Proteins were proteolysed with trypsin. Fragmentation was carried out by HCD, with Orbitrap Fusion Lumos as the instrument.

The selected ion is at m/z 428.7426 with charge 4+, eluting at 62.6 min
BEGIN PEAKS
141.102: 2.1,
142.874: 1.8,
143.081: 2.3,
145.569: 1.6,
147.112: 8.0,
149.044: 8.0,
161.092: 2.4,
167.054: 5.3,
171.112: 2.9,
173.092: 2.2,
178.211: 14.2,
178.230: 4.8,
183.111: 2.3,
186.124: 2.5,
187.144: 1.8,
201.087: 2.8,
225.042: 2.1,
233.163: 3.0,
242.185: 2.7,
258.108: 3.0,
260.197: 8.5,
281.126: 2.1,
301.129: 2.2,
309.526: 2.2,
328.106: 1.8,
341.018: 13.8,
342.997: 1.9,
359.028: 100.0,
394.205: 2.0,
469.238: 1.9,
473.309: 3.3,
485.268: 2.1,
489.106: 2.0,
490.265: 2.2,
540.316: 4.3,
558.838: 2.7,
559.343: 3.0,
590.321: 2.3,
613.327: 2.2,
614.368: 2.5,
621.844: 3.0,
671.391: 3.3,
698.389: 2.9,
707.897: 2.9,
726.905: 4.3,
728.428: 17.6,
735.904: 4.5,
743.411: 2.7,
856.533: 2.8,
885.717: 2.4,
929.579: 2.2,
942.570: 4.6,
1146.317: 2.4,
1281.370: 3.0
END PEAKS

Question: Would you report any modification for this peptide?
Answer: Yes, it has a diglycine remnant of ubiquitin on K10.

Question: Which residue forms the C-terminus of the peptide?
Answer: Lysine, written K.

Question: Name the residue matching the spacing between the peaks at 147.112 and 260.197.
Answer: The spacing comes out at 113.085. That corresponds to leucine or isoleucine (L/I), residue mass 113.084.

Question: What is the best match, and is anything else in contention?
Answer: {"IGAEVYHNLK(gg)NVIK": 0.99}

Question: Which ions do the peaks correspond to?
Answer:
  147.112 y1
  171.112 b2
  242.185 y2-H2O
  260.197 y2
  473.309 y4
  540.316 y8++
  613.327 y9-NH3++
  621.844 y9++
  671.391 y10++
  726.905 y11-H2O++
  735.904 y11++
  942.570 y7